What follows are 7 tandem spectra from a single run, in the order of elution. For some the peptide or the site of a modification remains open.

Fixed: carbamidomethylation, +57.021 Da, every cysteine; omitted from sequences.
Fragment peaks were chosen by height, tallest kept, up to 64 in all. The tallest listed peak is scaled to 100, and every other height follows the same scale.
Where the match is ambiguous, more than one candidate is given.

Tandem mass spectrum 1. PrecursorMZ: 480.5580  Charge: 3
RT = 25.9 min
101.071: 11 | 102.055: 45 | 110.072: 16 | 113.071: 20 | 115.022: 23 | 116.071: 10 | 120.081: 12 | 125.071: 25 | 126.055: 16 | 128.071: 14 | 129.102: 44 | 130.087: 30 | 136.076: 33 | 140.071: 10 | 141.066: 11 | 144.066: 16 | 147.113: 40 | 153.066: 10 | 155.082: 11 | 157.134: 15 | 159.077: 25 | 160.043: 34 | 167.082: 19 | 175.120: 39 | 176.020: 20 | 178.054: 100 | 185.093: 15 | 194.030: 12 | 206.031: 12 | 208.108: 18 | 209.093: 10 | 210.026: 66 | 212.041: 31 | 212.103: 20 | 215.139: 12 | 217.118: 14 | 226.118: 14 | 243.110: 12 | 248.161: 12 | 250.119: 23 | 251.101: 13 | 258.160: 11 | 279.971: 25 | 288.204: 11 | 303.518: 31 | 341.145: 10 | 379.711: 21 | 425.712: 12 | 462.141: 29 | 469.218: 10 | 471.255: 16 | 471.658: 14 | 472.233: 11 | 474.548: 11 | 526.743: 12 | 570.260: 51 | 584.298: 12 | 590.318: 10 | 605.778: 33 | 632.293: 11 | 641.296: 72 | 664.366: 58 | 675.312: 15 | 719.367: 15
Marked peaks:
175.120 → y1+
425.712 → y6++
526.743 → y8++
570.260 → y9++
605.778 → y10++
641.296 → y11++
159.077 → b2+
632.293 → y11-H2O++
141.066 → b2-H2O+
212.103 → b3-H2O+
102.055 → E immonium
120.081 → F immonium
Hits:
* GTAASSDFERNER: high, 95%
Elemental formula: C57H90N20O24
Theoretical neutral mass: 1438.6437 Da
Stretches of unproven order: G1-T2, S6-D7, F8-E12

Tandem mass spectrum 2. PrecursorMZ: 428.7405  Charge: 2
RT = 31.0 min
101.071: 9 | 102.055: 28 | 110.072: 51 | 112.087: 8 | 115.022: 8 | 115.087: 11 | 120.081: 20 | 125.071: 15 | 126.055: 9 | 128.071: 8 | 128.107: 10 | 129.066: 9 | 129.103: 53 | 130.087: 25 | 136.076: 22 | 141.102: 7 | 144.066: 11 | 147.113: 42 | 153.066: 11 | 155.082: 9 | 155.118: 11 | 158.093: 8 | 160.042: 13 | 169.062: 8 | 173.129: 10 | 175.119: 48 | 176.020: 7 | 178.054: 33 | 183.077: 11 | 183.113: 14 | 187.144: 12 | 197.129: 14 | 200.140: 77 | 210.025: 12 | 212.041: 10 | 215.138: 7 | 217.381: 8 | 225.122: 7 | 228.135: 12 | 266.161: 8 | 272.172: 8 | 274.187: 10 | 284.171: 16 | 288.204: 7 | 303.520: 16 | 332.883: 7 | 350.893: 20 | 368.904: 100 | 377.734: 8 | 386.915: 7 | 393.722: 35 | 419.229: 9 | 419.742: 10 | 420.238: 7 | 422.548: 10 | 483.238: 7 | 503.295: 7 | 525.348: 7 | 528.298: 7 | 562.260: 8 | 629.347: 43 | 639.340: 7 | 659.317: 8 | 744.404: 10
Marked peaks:
147.113 → y1+
284.171 → y2+
528.298 → y4+
629.347 → y5+
228.135 → b2+
129.103 → y1-H2O+
130.087 → y1-NH3+
266.161 → y2-H2O+
200.140 → a2+
483.238 → internal TIMH
110.072 → H immonium
Hits:
* NITIMHK: low, 55%

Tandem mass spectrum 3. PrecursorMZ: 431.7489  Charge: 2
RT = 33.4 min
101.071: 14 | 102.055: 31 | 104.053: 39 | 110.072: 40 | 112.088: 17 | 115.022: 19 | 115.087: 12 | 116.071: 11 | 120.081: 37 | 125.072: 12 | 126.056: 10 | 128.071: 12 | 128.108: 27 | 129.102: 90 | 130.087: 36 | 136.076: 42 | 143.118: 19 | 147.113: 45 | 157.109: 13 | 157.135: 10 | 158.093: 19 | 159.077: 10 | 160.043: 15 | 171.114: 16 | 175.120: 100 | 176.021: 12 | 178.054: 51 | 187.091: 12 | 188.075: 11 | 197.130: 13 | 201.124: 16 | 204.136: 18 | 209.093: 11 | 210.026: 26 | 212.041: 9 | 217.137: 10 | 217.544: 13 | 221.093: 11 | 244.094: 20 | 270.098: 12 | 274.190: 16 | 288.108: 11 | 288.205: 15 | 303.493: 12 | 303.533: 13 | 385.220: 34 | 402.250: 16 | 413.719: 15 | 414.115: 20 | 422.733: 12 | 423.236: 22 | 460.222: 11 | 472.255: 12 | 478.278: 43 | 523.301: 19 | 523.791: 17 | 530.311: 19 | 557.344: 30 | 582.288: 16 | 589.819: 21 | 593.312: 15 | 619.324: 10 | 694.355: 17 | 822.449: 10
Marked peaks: -
Hits: no confident match

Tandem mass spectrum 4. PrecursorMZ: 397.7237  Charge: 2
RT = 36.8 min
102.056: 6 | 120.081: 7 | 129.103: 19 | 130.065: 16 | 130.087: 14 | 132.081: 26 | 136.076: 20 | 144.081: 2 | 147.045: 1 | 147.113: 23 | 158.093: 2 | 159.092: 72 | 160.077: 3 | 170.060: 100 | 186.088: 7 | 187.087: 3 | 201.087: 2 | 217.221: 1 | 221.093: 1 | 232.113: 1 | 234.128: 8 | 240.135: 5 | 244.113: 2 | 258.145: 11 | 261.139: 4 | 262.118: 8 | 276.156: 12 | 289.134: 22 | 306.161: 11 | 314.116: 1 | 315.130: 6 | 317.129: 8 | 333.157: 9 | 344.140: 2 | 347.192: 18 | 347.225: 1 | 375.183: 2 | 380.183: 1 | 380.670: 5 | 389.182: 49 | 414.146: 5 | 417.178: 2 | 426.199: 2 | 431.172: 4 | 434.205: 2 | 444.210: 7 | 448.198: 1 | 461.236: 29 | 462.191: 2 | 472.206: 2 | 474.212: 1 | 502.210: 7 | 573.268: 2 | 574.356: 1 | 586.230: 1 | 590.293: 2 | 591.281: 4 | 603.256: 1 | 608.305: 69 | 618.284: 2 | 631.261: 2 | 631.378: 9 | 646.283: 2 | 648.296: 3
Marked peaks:
147.113 → y1+
347.225 → y3+
574.356 → y5+
631.378 → y6+
221.093 → b2+
129.103 → y1-H2O+
130.087 → y1-NH3+
136.076 → Y immonium
Hits:
* YGNISLK: moderate, 65%

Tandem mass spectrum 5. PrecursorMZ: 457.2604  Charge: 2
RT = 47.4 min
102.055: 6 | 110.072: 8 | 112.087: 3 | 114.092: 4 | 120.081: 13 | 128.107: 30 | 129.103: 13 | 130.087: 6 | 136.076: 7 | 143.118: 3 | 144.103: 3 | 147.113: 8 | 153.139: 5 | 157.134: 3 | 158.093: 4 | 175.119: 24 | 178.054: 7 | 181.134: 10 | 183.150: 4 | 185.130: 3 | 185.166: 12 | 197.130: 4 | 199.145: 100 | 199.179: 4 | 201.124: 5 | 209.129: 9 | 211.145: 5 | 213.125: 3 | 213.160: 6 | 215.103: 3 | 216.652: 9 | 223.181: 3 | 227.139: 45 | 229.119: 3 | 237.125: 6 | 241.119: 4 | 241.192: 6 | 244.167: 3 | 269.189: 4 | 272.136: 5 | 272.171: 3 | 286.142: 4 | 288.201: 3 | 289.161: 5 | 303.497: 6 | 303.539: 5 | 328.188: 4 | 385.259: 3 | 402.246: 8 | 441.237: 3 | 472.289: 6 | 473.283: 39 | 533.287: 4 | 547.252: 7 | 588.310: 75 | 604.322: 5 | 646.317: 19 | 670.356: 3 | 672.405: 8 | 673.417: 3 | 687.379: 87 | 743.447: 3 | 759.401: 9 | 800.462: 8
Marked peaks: -
Hits: unassigned

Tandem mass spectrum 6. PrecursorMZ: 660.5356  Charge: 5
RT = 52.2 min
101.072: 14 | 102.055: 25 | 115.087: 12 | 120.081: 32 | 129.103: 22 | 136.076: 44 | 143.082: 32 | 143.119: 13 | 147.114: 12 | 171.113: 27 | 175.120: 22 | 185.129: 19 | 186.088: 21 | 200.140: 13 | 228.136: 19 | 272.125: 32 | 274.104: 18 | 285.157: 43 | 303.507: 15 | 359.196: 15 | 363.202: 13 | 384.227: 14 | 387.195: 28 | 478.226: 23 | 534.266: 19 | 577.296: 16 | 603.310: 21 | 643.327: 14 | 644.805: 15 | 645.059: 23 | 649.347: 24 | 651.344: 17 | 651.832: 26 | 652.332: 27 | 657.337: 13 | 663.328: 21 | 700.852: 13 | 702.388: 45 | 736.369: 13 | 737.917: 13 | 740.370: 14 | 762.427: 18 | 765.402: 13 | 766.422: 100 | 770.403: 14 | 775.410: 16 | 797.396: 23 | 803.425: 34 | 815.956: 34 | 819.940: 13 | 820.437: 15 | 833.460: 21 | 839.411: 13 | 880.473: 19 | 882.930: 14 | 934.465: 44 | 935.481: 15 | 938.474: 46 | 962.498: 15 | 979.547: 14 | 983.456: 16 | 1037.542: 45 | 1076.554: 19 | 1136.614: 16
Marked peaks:
175.120 → y1+
363.202 → y3+
478.226 → y4+
577.296 → y5+
740.370 → y6+
983.456 → y9+
171.113 → b2+
1037.542 → b21++
143.119 → a2+
102.055 → E immonium
120.081 → F immonium
136.076 → Y immonium
Hits:
* IGAEAGVVHGVVHSLAFADKDELGGEYVDTSR: high, 90%
Elemental formula: C144H224N40O49
Theoretical neutral mass: 3297.6266 Da
Stretches of unproven order: I1-G2, A3-D21, E22-L23, G24-E26, T30-S31
Probably co-isolated: DTGLMTVEELGR/2 at m/z 660.83, with b3+ 274.104, y5+ 603.310, y7+ 803.425, y8+ 934.465

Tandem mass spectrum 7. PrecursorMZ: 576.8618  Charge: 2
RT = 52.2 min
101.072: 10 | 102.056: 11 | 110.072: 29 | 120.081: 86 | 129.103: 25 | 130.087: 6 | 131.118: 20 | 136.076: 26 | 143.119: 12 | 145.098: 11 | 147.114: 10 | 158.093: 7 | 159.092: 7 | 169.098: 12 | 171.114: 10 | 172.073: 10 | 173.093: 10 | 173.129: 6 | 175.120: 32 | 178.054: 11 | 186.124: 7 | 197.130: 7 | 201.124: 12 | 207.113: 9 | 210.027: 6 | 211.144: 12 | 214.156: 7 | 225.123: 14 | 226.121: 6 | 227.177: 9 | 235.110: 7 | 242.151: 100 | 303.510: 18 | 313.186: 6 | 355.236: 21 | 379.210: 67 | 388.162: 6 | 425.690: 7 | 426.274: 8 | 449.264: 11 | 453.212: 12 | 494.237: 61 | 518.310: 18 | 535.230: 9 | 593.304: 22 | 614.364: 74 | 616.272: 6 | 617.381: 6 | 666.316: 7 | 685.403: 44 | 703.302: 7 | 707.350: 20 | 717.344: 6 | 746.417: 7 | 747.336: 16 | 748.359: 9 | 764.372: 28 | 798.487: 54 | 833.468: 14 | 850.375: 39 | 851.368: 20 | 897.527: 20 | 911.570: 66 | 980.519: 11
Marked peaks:
175.120 → y1+
614.364 → y6+
685.403 → y7+
798.487 → y8+
911.570 → y9+
242.151 → b2+
355.236 → b3+
158.093 → y1-NH3+
225.123 → b2-NH3+
214.156 → a2+
426.274 → internal QILA
101.072 → Q immonium
Hits:
* LQILAPVVSGR: high, 90%
Elemental formula: C52H93N15O14
Theoretical neutral mass: 1151.7026 Da
Stretches of unproven order: L1-Q2, P6-G10

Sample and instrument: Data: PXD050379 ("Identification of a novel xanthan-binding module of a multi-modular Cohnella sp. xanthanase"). Sample from Cohnella sp. Experimental condition: strain: 56 VKM B-36720; genome: JAZDQE000000000; material: culture supernatant (secretome); extract: in-gel tryptic digest. Enzymatic digestion was performed using trypsin. Mass spectrometer Q Exactive HF, fragmentation HCD.